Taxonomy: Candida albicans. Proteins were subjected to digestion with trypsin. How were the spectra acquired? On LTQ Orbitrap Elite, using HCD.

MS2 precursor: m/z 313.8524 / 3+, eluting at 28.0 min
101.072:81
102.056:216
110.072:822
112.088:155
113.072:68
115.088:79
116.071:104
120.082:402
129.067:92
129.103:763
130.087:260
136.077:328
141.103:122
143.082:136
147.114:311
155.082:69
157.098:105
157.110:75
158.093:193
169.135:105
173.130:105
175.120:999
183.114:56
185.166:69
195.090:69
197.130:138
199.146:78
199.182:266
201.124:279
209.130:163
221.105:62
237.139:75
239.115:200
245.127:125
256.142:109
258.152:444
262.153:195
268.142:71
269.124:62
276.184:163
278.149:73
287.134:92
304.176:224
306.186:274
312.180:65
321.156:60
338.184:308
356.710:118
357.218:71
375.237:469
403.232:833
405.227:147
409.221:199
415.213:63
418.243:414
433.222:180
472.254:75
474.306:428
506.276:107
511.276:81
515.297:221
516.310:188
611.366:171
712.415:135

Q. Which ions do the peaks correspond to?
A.
175.120 → y1
262.153 → y2
375.237 → y3
474.306 → y4
611.366 → y5
306.186 → y5^2
712.415 → y6
356.710 → y6^2
129.067 → b2
157.110 → y1-18
158.093 → y1-17
245.127 → y2-17
101.072 → a2
338.184 → int VTH
110.072 → immonium H
112.088 → immonium R-17

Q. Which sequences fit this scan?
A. AGVTHVLSR
Confidence: very high